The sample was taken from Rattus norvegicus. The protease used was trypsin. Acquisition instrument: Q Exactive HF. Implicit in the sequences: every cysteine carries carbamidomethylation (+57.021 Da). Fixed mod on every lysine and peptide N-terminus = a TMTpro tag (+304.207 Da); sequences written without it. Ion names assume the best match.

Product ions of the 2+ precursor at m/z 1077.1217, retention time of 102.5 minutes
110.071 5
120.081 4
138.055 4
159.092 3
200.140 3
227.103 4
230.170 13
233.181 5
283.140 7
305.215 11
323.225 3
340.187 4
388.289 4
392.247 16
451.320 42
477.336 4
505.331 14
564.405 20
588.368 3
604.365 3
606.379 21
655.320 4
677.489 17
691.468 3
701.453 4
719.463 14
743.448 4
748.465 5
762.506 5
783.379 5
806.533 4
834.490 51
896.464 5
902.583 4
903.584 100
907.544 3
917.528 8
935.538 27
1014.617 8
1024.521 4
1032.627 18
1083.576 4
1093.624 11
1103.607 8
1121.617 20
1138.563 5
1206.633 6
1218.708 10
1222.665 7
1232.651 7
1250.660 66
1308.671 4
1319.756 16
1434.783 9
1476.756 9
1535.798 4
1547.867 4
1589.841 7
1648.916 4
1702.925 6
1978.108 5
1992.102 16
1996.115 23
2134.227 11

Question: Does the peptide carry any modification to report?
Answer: Modifications to report: none.

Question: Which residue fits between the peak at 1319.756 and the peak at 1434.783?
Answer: The peaks are 115.027 apart, matching aspartate (D) with residue mass 115.027.

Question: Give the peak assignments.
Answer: 159.09 Imm-W | 227.10 int EP | 305.22 whole tag | 340.19 int PEL | 392.25 b1 | 451.32 y1 | 477.34 a2 | 505.33 b2 | 564.41 y2 | 588.37 b3-H2O | 606.38 b3 | 677.49 y3 | 691.47 a4 | 701.45 b4-H2O | 719.46 b4 | 806.53 y4 | 834.49 b5 | 903.58 y5 | 907.54 a6 | 917.53 b6-H2O | 935.54 b6 | 1014.62 y6-H2O | 1032.63 y6 | 1093.62 a7 | 1103.61 b7-H2O | 1121.62 b7 | 1218.71 y7 | 1222.67 a8 | 1232.65 b8-H2O | 1250.66 b8 | 1319.76 y8 | 1434.78 y9 | 1476.76 b10 | 1547.87 y10 | 1589.84 b11 | 1648.92 y11 | 1702.93 b12

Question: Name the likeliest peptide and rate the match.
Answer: {"SLTLDTWEPELLK": 0.99}

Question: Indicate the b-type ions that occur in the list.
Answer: b1, b2, b3, b4, b5, b6, b7, b8, b10, b11 and b12.

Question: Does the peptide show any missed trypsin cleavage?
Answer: None were missed.

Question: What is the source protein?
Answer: Arf-GAP with coiled-coil, ANK repeat and PH domain-containing protein 2 (Acap2, Q5FVC7), residues 453 to 465.

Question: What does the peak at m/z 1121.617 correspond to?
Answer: m/z 1121.617 corresponds to b7, i.e. the first 7 residues (SLTLDTW), charge 1+.